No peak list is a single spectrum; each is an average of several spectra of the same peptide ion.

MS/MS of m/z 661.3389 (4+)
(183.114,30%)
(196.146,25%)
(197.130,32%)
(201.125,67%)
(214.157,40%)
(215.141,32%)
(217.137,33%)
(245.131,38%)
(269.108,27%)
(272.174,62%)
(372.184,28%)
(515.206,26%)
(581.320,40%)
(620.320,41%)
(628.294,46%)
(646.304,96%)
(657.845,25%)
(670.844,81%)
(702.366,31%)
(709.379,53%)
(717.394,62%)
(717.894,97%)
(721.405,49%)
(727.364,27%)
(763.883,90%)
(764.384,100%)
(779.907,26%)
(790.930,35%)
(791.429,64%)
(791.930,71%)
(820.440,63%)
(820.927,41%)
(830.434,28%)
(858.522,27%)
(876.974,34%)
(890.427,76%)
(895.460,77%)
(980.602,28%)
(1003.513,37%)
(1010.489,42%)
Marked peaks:
y2	272.174
y5	581.320
y6	709.379
y7	895.460
y10 2+	620.320
y11 2+	670.844
y12 2+	763.883
y14 2+	876.974
b2	269.108
b5	646.304
b6 2+	372.184
b7	890.427
b8	1003.513
b11 2+	702.366
b4-H2O	515.206
b5-H2O	628.294
TI-H2O internal	197.130
TI internal	215.141
PF-CO internal	217.137
PF internal	245.131
y12 2+ iso1	764.384
What it could be:
* HMYTIPFLLWTSEKWQATHPR, 99%
Molecular formula: C125H180N32O30S
Share of listed intensity explained: 56%
Bonds covered: 12 of 20
Protein: Phosphoethanolamine transferase EptC (eptC, P0CB39)
Location: 485-505
Species: Escherichia coli
Residues whose order the peaks leave open: H1-M2, Y3-I5, S12-K14, A17-H19, P20-R21

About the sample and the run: The biological source of the sample is Escherichia coli. Dissociation method: HCD.